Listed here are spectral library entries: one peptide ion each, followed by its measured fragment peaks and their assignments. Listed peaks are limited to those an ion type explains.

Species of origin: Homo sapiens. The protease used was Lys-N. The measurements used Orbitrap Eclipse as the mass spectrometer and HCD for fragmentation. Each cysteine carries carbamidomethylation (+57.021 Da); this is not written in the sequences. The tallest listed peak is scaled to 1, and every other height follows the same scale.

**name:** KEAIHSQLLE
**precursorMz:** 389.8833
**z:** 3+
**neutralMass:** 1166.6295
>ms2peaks
397.712	1.00 <b7++>
148.060	0.99 <y1+>
130.050	0.64 <y1-H2O+>
454.251	0.36 <b8++>
794.420	0.32 <b7+>
579.324	0.23 <b5+>
666.344	0.23 <b6+>
290.167	0.18 <b5++>
445.244	0.12 <b8-H2O++>
END
Conf.: near certain